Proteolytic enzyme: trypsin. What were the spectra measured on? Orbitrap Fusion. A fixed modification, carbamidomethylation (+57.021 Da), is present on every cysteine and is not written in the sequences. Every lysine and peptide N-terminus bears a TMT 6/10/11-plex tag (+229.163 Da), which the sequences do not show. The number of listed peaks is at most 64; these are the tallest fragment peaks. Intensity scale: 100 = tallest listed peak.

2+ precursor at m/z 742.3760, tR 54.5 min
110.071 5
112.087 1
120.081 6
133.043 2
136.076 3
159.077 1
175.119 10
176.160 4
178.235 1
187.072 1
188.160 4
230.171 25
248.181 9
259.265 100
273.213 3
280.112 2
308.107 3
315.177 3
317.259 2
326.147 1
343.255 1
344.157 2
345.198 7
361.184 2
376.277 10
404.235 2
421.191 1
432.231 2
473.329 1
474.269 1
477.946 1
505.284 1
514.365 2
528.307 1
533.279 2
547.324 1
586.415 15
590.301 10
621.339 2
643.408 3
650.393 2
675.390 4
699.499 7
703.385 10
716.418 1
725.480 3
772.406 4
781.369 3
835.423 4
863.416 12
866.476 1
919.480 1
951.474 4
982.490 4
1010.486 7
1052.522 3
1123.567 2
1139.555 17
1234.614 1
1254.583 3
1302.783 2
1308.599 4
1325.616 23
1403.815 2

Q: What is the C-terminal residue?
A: That is arginine (R).

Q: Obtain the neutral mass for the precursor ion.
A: M = (m/z − 1.00728) × 2 = 1482.737 Da.

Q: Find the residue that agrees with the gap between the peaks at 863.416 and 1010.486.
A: The peaks are 147.070 apart, matching phenylalanine (F) with residue mass 147.068.

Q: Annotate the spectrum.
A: y1 +R (175.119), y3 +GE (361.184), y4 +I (474.269), y5 +F (621.339), y6 +C (781.369), y8 +GI (951.474), y9 +T (1052.522), y10 +S (1139.555), b1 +D (345.198), b2 +S (432.231), b3 +T (533.279), b4 +G (590.301), b5 +I (703.385), b6 +C (863.416), b7 +F (1010.486), b8 +I (1123.567), y3-NH3 (344.157), a2 (404.235), a3 (505.284), a5 (675.390), a6 (835.423), a7 (982.490), int(ICF) (421.191), imm. R-NH3 (112.087), imm. F (120.081), imm. C(cam) (133.043), intact tag (230.171)

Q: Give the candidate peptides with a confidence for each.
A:
  DSTGICFIGER	almost certain, 99%

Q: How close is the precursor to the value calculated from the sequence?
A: The m/z calculates to 742.3743, so the error is +2.3 ppm.